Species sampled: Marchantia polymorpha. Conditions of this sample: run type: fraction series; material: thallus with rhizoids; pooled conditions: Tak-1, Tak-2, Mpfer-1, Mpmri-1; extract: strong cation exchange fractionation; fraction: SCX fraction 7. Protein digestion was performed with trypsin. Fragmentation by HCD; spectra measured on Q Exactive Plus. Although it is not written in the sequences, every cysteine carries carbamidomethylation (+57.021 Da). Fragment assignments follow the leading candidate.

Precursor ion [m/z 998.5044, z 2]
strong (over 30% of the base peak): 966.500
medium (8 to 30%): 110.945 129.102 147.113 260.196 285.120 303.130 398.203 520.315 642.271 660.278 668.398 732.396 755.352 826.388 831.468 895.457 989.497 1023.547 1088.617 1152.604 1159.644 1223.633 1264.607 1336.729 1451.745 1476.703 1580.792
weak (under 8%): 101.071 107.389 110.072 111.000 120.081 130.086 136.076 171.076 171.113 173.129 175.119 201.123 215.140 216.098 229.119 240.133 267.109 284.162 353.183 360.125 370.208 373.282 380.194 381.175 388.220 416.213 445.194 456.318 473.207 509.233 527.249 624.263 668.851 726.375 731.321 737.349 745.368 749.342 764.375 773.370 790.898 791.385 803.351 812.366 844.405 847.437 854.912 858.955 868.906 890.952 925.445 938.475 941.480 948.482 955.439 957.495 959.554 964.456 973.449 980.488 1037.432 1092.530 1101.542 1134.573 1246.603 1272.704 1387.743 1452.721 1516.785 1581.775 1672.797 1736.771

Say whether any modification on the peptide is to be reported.
Yes, it is modified: oxidation on M15.

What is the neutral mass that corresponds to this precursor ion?
1994.994 Da, which is the difference m/z − 1.00728 multiplied by 2.

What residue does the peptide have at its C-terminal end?
K (lysine).

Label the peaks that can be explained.
y1 +K	147.113
y2 +I	260.196
y3 +I	373.282
y4 +M(ox)	520.315
y6 +PD	732.396
y7 +Y	895.457
y8 +K	1023.547
y9 +E	1152.604
y10 +A	1223.633
y11 +L	1336.729
y12 +D	1451.745
y12(2+)	726.375
y13 +E	1580.792
y13(2+)	790.898
y14(2+) +I	847.437
y15(2+) +S	890.952
y16(2+) +T	941.480
b3 +GGT	216.098
b4 +S	303.130
b5 +I	416.213
b7 +ED	660.278
b8 +L	773.370
b9 +A	844.405
b10 +E	973.449
b11 +K	1101.542
b12 +Y	1264.607
b14 +PD	1476.703
b15(2+) +M(ox)	812.366
b16(2+) +I	868.906
b17(2+) +I	925.445
y1-18	129.102
y1-17	130.086
y4-64	456.318
y6-64	668.398
y8-64	959.554
y9-18	1134.573
y12-64	1387.743
y13-64	1516.785
y15-64(2+)	858.955
b4-18	285.120
b5-18	398.203
b6-18	527.249
b7-18	642.271
b8-18	755.352
b9-18	826.388
b10-18	955.439
b12-18	1246.603
b15-18(2+)	803.351
b16-64	1672.797
a5	388.220
a8	745.368
p-64(2+)	966.500
p-18(2+)	989.497
internal-SI-28	173.129
internal-SI	201.123
internal-DL	229.119
internal-PDM(ox)	360.125
internal-SIED	445.194
internal-PDM(ox)I	473.207
imm. Y	136.076

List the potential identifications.
GGTSIEDLAEKYPDM(ox)IIK
Confidence in the match: secure, 99%

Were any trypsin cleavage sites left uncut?
Count: 1. Location: after K11.